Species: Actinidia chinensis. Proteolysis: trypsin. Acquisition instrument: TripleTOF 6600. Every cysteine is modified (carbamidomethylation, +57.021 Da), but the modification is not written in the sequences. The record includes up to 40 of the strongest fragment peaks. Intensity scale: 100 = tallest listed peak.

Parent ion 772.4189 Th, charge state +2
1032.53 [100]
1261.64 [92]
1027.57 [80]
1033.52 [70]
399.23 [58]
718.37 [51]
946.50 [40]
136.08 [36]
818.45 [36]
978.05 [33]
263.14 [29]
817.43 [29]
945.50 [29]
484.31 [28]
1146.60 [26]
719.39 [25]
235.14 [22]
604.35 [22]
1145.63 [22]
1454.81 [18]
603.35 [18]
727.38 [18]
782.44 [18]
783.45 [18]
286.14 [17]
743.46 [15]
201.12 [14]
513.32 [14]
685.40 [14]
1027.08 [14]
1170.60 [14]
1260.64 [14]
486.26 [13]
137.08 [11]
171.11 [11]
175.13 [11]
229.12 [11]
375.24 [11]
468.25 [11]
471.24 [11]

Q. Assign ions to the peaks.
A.
ion	m/z
b2	171.11
y3	375.24
b4	399.23
y5	603.35
y6	718.37
y7	817.43
y8	945.50
y9	1032.53
y10	1145.63
y11	1260.64

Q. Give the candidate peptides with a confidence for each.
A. LGIDLSQVDLDSIR
Confidence: 0.99

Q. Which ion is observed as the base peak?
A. The ion y9 accounts for m/z 1032.53: the last 9 residues (SQVDLDSIR), charge 1+.

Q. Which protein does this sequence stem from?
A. Eukaryotic translation initiation factor 3 subunit B (CEY00_Acc16162, A0A2R6QPW7), residues 13 to 26 (shared; other genes: 1).